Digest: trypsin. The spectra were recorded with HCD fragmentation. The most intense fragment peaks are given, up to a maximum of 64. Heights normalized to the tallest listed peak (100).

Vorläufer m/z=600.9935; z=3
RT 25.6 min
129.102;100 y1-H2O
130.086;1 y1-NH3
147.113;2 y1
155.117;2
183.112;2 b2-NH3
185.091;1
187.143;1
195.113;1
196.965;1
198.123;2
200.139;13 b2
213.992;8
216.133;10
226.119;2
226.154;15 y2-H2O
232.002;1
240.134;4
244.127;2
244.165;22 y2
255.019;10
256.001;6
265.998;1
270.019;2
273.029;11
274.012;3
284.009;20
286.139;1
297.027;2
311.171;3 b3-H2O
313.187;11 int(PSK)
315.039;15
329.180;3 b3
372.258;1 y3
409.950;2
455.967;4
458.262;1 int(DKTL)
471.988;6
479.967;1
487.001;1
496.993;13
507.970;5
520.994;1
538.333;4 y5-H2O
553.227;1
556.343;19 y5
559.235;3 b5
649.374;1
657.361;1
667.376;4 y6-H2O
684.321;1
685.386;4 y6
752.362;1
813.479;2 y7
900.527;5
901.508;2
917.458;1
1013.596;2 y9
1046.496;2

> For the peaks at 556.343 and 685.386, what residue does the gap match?
gap=129.043; residue=glutamate (E); residue mass=129.043

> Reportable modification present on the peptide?
The answer is no.

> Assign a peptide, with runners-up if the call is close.
AKEDDKTLSKEPSKPK (99%)

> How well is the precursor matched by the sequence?
m/z calculated: 600.9949. Resulting error: -2.3 ppm.